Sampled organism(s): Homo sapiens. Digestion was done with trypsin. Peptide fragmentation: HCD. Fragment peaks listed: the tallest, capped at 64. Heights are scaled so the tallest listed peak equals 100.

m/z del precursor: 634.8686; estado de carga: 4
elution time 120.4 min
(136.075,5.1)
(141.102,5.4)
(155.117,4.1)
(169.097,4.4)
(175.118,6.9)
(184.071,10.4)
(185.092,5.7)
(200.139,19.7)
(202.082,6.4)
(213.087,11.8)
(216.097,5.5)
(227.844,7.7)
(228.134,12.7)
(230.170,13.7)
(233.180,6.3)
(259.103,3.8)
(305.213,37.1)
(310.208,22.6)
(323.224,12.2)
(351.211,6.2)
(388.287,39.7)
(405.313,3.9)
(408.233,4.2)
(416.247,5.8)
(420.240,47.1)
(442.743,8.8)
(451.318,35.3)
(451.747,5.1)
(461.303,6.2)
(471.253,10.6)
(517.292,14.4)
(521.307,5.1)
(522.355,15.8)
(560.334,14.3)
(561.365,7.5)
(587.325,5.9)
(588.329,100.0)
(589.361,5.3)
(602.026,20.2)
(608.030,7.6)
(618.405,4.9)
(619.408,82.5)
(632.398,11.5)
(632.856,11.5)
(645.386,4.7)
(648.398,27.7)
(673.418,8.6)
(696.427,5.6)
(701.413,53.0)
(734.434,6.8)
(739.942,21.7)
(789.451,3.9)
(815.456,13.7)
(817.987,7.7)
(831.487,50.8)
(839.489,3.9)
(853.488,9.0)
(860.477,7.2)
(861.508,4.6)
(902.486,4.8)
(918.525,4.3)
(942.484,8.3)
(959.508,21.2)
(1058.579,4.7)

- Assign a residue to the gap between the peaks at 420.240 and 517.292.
  The spacing of 97.052 matches proline (P), whose residue mass is 97.053.

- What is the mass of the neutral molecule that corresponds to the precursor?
  The value is 2535.445 Da, the product of (m/z − 1.00728) and 4.

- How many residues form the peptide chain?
  The peptide has 16 residues.

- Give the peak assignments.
  b3 = 588.329; y3 = 619.408; b4 = 701.413; y5 = 831.487; b1 = 420.240; whole tag = 305.213; y1 = 451.318; internal SQK[+304.2071] = 648.398; y3^2 = 310.208; y8^2 = 739.942; b7 = 959.508; internal LN-CO = 200.139; y2 = 522.355; b2 = 517.292; a3 = 560.334; b5 = 815.456; internal LN = 228.134; internal PD = 213.087; y6^2 = 632.398; internal NS-H2O = 184.071; b11^2 = 853.488; a4 = 673.418; b7-NH3 = 942.484; y10^2 = 817.987; internal QK[+304.2071] = 561.365; y4 = 734.434; internal NS = 202.082; y5^2 = 416.247; internal PD-CO = 185.092; y7^2 = 696.427; internal SQ = 216.097; internal PA-CO = 141.102; b6 = 902.486; b8 = 1058.579; internal K[+304.2071]PD = 645.386; y11^2 = 861.508; internal PA = 169.097; y12^2 = 918.525; internal NSG = 259.103

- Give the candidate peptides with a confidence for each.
  1) [+304.2071]-DPALNSGVSQK[+304.2071]PDPAK[+304.2071] [99%]

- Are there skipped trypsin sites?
  Missed cleavages: none.

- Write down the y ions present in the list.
  y1, y2, y3, y4, y5, y6, y7, y8, y10, y11 and y12.

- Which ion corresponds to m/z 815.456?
  That peak, m/z 815.456, is b5: the first 5 residues (DPALN), charge 1+.

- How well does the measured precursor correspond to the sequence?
  Theoretical m/z 634.8692; mass error -1.0 ppm.